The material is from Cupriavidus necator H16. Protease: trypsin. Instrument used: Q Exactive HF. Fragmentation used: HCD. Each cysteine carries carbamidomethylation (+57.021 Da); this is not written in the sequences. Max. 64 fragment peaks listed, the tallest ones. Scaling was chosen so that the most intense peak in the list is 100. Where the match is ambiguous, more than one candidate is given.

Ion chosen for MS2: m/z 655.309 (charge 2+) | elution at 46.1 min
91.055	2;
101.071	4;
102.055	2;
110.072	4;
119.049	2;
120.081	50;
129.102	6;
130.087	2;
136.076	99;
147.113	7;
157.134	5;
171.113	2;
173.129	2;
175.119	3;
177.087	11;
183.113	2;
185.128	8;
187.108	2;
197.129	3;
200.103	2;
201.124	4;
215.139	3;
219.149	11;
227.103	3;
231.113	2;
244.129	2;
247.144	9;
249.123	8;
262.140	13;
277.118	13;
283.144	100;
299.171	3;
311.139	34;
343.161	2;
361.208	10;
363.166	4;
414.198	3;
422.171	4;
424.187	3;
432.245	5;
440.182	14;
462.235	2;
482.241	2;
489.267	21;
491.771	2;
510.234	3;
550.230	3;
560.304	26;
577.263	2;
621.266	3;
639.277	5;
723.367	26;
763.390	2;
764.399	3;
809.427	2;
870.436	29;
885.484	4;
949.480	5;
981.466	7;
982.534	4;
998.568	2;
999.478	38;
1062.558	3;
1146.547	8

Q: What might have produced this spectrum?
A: YFEFYAGAVDK
Conf.: 0.99
Other possibilities: -

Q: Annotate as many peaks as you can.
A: 147.113 is y1; 262.140 is y2; 361.208 is y3; 432.245 is y4; 489.267 is y5; 560.304 is y6; 723.367 is y7; 870.436 is y8; 999.478 is y9; 1146.547 is y10; 311.139 is b2; 440.182 is b3; 129.102 is y1-H2O; 130.087 is y1-NH3; 244.129 is y2-H2O; 981.466 is y9-H2O; 422.171 is b3-H2O; 283.144 is a2; 171.113 is int AV; 200.103 is int AGA; 249.123 is int FE-CO; 277.118 is int FE; 299.171 is int AGAV; 343.161 is int GAVD; 363.166 is int YAGA; 424.187 is int FEF; 102.055 is E immonium; 120.081 is F immonium; 136.076 is Y immonium

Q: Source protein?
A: Aldehyde dehydrogenase family protein (H16_A0745, Q0KDM8), residues 108 to 118.

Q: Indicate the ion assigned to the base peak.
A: The identity of the m/z 283.144 peak is a2: the first 2 residues (YF), charge 1+, minus CO.

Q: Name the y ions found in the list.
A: y1, y2, y3, y4, y5, y6, y7, y8, y9 and y10.

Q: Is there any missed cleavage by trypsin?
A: Zero missed sites.